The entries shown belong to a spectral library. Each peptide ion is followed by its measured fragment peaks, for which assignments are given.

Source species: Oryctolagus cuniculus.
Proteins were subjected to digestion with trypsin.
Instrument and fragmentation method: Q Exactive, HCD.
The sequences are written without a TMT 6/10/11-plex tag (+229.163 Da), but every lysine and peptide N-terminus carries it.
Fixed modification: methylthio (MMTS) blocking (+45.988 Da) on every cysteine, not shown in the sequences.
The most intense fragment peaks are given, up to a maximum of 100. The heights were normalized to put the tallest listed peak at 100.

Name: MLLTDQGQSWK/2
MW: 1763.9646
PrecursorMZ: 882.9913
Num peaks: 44
142.398 4
151.032 5
175.156 6
176.160 8
188.159 6
228.213 9
230.170 100 whole tag
234.418 5
314.146 5 internal QGQ
330.498 5
333.216 26 a1
357.940 4
361.190 6
361.211 45 b1
376.276 30 y1
421.448 5
446.299 9 a2
474.295 45 b2
499.507 6
562.355 21 y2
587.378 32 b3
631.324 5
635.310 6
645.472 7
649.385 17 y3
688.423 9 b4
742.104 6
777.430 6
790.193 7
803.453 29 b5
834.467 11 y5
869.767 6
962.523 6 y6
1139.628 5
1146.796 6
1178.593 16 y8
1291.678 9 y9
1365.027 6
1373.940 7
1378.057 7
1606.848 8
1607.830 16
1610.837 13
1697.961 6
Confidence in the match: almost certain

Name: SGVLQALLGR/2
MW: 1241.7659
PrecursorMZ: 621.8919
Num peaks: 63
100.051 9
101.071 29 Q immonium
112.087 28 R-NH3 immonium
116.071 14
120.738 9
122.420 7
143.912 7
147.646 8
156.301 8
157.935 8
158.092 29 y1-NH3
172.108 12
175.119 100 y1
175.156 12
181.155 8
188.069 7
188.160 17
192.926 8
193.390 9
215.114 22 y2-NH3
228.549 20
230.170 99 whole tag
232.140 30 y2
242.150 20 internal LQ
248.180 9
289.207 24 a1
293.692 31
300.477 8
302.707 9
313.187 23 internal LQA
317.202 23 b1
324.582 9
328.197 20 y3-NH3
345.225 17 y3
345.580 9
356.701 8
357.720 39
374.223 35 b2
378.818 8
393.239 29
398.279 9
445.297 28 a3
458.306 9 y4
473.292 88 b3
503.302 12
529.346 12 y5
577.241 10
586.374 48 b4
603.401 11
613.377 11 prec-NH3(2+)
657.404 12 y6
714.432 59 b5
770.487 23 y7
785.472 90 b6
869.558 13 y8
898.554 31 b7
926.576 19 y9
1013.609 33
1084.650 48
1085.647 86
1086.649 90
1088.656 69
1113.184 9
Confidence in the match: almost certain